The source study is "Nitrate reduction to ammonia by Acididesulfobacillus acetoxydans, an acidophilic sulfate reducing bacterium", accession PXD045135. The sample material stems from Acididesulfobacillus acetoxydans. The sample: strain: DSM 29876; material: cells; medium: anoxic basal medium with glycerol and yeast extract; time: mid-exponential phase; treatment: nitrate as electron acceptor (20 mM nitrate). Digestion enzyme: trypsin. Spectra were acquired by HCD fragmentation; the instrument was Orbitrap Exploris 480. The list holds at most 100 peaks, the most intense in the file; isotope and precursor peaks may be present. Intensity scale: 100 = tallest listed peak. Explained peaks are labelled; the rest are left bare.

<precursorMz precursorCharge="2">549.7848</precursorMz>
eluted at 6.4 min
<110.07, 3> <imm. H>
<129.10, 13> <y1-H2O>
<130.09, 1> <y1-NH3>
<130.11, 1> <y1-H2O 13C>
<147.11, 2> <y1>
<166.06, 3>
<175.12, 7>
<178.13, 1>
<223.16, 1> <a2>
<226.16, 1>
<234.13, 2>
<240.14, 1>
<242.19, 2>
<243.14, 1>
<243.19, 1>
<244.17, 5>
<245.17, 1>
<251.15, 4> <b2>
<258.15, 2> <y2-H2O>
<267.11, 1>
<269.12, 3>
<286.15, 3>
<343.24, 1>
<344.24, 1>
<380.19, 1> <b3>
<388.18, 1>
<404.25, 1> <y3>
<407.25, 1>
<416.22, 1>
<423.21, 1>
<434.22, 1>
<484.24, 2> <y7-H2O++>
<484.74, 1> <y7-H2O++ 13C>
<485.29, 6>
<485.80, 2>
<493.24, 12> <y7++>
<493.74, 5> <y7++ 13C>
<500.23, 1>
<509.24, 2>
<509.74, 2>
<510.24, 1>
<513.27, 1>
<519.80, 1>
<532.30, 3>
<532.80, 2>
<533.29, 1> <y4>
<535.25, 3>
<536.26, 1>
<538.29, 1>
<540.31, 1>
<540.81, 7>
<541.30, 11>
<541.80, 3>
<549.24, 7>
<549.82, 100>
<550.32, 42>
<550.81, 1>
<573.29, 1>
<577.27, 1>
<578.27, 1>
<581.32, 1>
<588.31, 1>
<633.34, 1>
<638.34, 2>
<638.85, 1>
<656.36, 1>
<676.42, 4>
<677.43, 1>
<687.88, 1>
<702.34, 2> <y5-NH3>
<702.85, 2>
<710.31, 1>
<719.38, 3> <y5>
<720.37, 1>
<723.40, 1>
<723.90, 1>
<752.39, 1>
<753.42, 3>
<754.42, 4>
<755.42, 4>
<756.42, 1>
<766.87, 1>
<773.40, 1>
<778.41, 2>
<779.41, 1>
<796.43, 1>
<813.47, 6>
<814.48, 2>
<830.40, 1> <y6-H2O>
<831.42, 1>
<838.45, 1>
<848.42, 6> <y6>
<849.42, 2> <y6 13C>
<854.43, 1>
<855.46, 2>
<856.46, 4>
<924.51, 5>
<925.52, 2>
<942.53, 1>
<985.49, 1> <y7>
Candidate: IHEWEKEK (confidence 99%)
Modifications: none | Calculated monoisotopic mass: 1097.5506 Da | Mass error: +4.1 ppm | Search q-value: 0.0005 | From protein: AsnC protein (DEACI_1966, A0A8S0WGX5) | Location: 39-46 | Order not shown by the fragments: K6-E7